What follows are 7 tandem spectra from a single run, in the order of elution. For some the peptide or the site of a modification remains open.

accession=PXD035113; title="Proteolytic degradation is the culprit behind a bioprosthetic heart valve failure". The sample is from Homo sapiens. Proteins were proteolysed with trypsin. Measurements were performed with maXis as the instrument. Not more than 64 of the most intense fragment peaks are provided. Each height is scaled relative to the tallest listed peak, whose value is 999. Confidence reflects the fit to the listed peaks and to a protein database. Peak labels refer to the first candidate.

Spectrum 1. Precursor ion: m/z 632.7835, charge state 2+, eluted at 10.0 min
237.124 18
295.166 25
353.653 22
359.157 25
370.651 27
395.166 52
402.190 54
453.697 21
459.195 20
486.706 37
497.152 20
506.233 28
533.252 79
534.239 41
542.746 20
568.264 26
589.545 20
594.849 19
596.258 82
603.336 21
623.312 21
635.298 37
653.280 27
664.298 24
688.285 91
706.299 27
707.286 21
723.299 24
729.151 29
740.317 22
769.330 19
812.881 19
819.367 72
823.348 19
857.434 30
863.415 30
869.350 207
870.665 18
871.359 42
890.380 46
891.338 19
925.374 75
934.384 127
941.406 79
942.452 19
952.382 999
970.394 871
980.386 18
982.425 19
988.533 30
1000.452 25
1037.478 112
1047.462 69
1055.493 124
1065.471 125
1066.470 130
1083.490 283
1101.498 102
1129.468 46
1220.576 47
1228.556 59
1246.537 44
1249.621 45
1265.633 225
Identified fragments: 952.382 = b9-H2O | 970.394 = b9 | 1083.490 = b10 | 869.350 = b8 | 1066.470 = b10-H2O 13C | 1065.471 = b10-H2O | 1055.493 = a10 | 1101.498 = y10 | 596.258 = b5 | 653.280 = b6 | 568.264 = a5 | 295.166 = y2 | 1000.452 = y9 | 740.317 = b7 | 459.195 = b4 | 982.425 = y9-H2O | 237.124 = a2
Sequence: YTHGHGSETLY
Estimated confidence: 99%
Close rivals: -
PTMs: none | Measured neutral mass: 1263.552 Da | Order not shown by the fragments: H3-G4

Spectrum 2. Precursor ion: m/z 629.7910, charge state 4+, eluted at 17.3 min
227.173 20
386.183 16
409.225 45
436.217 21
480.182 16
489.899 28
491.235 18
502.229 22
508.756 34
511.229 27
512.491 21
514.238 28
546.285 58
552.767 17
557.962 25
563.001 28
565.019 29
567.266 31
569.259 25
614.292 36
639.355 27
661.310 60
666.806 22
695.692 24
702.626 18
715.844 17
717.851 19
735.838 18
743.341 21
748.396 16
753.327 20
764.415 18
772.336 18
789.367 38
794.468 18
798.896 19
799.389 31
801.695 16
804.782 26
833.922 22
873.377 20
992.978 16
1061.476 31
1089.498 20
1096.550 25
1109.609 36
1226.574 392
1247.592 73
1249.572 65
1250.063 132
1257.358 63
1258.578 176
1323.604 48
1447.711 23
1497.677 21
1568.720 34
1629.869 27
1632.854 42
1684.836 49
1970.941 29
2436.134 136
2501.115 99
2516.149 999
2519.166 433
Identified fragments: 2516.149 = precursor | 1258.578 = precursor^2 | 1247.592 = y10 | 661.310 = y5 | 546.285 = y4 | 409.225 = y3 | 789.367 = y6 | 511.229 = y12^3 | 569.259 = y18^4 | 1497.677 = b12 | 798.896 = b13^2 | 772.336 = y6-NH3 | 552.767 = b9-H2O^2 | 386.183 = y6-H2O^2 | 801.695 = y19^3
Sequence: LENDRQQTHM[Oxidation]LDVMQDHFSR
Estimated confidence: 85%
Close rivals: another sequence or form, probability 15%
PTMs: oxidation on M10 | Measured neutral mass: 2515.135 Da | Order not shown by the fragments: N3-T8, H9-M10, L11-D12, F18-R20

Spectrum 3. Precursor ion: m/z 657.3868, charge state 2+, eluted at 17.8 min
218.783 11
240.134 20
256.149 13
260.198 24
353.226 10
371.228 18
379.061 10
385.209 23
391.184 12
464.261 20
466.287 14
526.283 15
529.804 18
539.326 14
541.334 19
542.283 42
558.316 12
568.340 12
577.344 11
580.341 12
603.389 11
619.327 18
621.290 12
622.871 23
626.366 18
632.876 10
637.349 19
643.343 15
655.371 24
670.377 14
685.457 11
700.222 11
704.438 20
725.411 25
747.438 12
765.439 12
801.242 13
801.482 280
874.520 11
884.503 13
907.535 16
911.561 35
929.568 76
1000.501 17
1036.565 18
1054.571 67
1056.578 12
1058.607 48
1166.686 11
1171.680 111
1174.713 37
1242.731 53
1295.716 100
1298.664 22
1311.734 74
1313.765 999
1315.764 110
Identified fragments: 1313.765 = precursor | 801.482 = y7 | 1171.680 = y10 | 929.568 = y8 | 1054.571 = b10 | 1242.731 = y11 | 1058.607 = y9 | 542.283 = int. PTTLE | 911.561 = y8-H2O | 260.198 = y2 | 655.371 = int. PTTLEL | 385.209 = b4 | 1036.565 = b10-H2O | 529.804 = y9^2 | 371.228 = y3-H2O | 907.535 = b9-H2O | 577.344 = y10-H2O^2
Sequence: AALEKPTTLELK
Estimated confidence: 99%
Close rivals: -
PTMs: none | Measured neutral mass: 1312.759 Da | Order not shown by the fragments: P6-E10, L11-K12

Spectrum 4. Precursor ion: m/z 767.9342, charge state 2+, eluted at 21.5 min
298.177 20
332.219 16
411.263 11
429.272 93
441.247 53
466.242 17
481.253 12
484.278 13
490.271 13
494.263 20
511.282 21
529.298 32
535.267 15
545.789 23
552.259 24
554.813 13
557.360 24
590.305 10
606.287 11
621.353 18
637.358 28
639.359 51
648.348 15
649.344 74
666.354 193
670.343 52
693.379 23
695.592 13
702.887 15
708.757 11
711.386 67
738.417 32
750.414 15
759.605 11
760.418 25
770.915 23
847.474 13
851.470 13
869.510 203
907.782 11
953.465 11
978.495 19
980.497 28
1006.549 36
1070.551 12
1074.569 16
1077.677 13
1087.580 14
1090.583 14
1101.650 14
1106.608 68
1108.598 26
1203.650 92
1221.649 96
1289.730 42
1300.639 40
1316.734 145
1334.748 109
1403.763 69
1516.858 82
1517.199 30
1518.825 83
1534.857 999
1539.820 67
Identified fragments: 1534.857 = precursor | 869.510 = y8 | 666.354 = b6 | 1316.734 = b12 | 1334.748 = y12 | 1221.649 = y11 | 429.272 = y4 | 1203.650 = b11 | 1403.763 = b13 | 1106.608 = b10 | 711.386 = y13^2 | 441.247 = int. PSQK | 1006.549 = y9 | 529.298 = b5 | 557.360 = y5 | 545.789 = y10-NH3^2 | 693.379 = b13-H2O^2 | 511.282 = b5-H2O | 298.177 = int. PLS | 978.495 = b9 | 466.242 = int. INTH | 332.219 = y3 | 702.887 = y13-NH3^2 | 648.348 = b6-H2O | 1090.583 = y10-NH3 | 411.263 = y4-H2O
Sequence: LSINTHPSQKPLSI
Estimated confidence: 99%
Close rivals: -
PTMs: none | Measured neutral mass: 1533.854 Da | Order not shown by the fragments: N4-T5, P7-Q9

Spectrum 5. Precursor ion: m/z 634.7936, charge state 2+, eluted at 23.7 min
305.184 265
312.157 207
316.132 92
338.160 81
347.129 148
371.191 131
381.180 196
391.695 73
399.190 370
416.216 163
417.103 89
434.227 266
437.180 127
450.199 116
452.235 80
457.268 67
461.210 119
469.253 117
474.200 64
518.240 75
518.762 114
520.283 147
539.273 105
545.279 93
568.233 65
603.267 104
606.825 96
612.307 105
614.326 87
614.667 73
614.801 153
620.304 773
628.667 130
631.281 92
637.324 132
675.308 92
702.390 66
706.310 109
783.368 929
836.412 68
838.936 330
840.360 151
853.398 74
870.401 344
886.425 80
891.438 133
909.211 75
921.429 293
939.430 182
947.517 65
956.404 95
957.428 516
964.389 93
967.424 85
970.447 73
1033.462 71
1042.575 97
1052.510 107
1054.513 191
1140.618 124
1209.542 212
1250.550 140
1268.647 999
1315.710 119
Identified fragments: 783.368 = y6 | 620.304 = y5 | 399.190 = b4 | 870.401 = y7 | 921.429 = y8-H2O | 434.227 = y4 | 305.184 = y3 | 312.157 = b3-H2O | 381.180 = b4-H2O | 939.430 = y8 | 416.216 = y4-H2O | 461.210 = y8-H2O^2 | 1052.510 = y9 | 631.281 = b6-H2O | 518.240 = y9-NH3^2 | 474.200 = int. WESA
Sequence: ESLS[Dehydrated]SYWESAK
Estimated confidence: 50%
Close rivals: ES[Dehydrated]LSSYWESAK, probability 20%; E[Dehydrated]SLSSYWESAK, probability 15%; another sequence or form, probability 15%
The site of the modification is ambiguous.
Measured neutral mass: 1267.573 Da

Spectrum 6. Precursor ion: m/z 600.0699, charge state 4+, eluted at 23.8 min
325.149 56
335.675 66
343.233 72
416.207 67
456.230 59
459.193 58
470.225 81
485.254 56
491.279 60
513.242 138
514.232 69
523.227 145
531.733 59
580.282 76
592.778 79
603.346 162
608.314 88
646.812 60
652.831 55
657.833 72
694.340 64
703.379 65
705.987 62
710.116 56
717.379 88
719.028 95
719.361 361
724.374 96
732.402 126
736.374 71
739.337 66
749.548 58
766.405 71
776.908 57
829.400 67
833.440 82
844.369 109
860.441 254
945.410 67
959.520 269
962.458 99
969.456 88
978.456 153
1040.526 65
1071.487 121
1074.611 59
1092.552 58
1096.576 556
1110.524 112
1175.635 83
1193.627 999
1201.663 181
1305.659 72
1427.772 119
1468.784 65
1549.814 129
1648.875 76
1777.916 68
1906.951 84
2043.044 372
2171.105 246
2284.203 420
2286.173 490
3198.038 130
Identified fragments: 1193.627 = y10 | 1096.576 = y9 | 2284.203 = y20 | 2043.044 = y17 | 959.520 = y8 | 860.441 = y7 | 2171.105 = y19 | 603.346 = y5 | 1549.814 = y13 | 732.402 = y6 | 724.374 = y19^3 | 1175.635 = y10-H2O | 833.440 = b15^2 | 1648.875 = y14 | 1305.659 = y11-NH3 | 766.405 = y13-H2O^2 | 1777.916 = y15 | 652.831 = y11-H2O^2
Sequence: ILGAHQEVNLEPHVQEIEVSR
Estimated confidence: 99%
Close rivals: -
PTMs: none | Measured neutral mass: 2396.250 Da | Order not shown by the fragments: G3-A4, H5-Q6, N9-E11, I17-R21

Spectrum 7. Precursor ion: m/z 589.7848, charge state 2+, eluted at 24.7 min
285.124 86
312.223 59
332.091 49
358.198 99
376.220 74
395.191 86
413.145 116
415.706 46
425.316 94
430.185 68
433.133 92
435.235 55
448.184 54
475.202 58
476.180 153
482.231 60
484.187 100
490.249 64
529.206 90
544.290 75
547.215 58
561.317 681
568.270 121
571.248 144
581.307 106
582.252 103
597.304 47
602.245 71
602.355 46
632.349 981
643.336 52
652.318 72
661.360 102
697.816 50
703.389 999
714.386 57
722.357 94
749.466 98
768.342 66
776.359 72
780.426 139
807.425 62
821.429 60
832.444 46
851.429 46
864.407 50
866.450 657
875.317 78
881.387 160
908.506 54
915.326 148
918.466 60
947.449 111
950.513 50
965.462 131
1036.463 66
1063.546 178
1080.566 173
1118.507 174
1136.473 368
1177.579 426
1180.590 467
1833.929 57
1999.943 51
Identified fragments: 703.389 = y6 | 632.349 = y5 | 561.317 = y4 | 866.450 = y7 | 476.180 = b5 | 529.206 = b6-H2O | 544.290 = y4-NH3 | 547.215 = b6 | 448.184 = a5
Sequence: ADGS[Dehydrated]YAAWLSR
Estimated confidence: 20%
Close rivals: AD[Dehydrated]GSYAAWLSR, probability 20%; another sequence or form, probability 60%
The site of the modification is ambiguous.
Measured neutral mass: 1177.555 Da